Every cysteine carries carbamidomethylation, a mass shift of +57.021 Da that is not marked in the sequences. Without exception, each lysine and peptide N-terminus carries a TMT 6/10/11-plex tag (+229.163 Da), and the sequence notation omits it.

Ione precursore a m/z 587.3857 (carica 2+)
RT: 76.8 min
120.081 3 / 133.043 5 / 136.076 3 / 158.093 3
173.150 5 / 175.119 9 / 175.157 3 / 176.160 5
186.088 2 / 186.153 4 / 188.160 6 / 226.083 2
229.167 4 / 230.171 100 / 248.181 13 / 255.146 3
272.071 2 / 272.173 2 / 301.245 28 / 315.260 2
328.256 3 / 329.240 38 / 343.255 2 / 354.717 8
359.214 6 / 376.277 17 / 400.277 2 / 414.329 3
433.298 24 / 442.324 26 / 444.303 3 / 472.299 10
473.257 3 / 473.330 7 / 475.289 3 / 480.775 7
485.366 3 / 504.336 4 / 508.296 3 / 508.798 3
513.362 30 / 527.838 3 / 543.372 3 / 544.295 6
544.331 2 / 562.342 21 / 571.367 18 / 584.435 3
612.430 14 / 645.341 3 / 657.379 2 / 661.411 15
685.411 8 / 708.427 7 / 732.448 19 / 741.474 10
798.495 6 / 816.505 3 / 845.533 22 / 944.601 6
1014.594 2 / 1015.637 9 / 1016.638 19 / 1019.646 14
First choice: VLAVEGK (very high)
Modified residues: only the fixed ones; Chemical formula: C48[13C]8H98N10[15N]2O14; Monoisotopic mass: 1172.7535 Da; Matched intensity: 61%; Cleavages seen: 6 of 6; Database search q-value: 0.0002; Protein match: Spectrin beta chain, erythrocytic (Sptb, P15508); Neutral mass: 1172.757 Da; Residues whose order the peaks leave open: none
Peaks accounted for:
376.277 → y1 +K
433.298 → y2 +G
562.342 → y3 +E
661.411 → y4 +V
732.448 → y5 +A
845.533 → y6 +L
329.240 → b1 +V
442.324 → b2 +L
513.362 → b3 +A
612.430 → b4 +V
741.474 → b5 +E
798.495 → b6 +G
544.331 → y3-H2O
301.245 → a1
414.329 → a2
485.366 → a3
584.435 → a4
230.171 → intact tag

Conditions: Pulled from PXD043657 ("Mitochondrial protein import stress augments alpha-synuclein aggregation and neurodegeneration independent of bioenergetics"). Species: Mus musculus. Sample details: material: spinal cord, Triton X-100 insoluble fraction; extract: 0.5% Triton X-100 insoluble fraction. The peptides result from digestion with trypsin. The peptides were measured on Orbitrap Fusion Lumos.